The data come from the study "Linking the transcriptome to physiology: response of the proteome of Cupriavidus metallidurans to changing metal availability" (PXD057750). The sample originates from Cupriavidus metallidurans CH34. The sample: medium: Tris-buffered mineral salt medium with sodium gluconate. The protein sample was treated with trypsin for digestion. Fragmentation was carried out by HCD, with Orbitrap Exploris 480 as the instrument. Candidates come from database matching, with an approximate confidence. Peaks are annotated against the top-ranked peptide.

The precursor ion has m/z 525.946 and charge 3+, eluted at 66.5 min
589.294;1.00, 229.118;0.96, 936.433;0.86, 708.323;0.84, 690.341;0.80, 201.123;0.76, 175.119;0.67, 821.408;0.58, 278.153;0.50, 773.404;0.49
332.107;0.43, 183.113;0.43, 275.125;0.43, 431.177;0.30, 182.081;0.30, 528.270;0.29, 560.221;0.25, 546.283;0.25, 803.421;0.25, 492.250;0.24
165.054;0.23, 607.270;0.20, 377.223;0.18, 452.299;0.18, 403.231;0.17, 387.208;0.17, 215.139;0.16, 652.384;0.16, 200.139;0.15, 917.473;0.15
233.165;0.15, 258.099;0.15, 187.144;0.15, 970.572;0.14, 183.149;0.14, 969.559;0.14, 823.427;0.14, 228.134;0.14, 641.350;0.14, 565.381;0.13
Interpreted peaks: 175.12 is y1 +R, 403.23 is y3 +ID, 589.29 is y5 +GE, 690.34 is y6 +T, 803.42 is y7 +L, 917.47 is y8 +N, 275.13 is b2 +HH, 546.28 is b5 +GLT, 773.40 is b7 +LN, 387.21 is b7²⁺, 528.27 is b5-H2O, 641.35 is b6-H2O
Proposed peptide: HHGLTLNLTGEIDR
ID confidence: 99%
Mods: none
Elemental formula: C67H110N22O22
Matched intensity: 35%
Cleavages seen: 8 of 13
From protein: Penicillin amidase (Peptidase S45) (Rmet_5635, Q1LBI2)
Taxon: Cupriavidus metallidurans
Neutral mass: 1574.816 Da
Residues whose order the peaks leave open: G3-T5, G10-E11, I12-D13
Probably mixed in: IDITDDVMK (2+), giving 229.12 is b2, 278.15 is y2, 377.22 is y3, 492.25 is y4, 708.32 is y6, 821.41 is y7, 936.43 is y8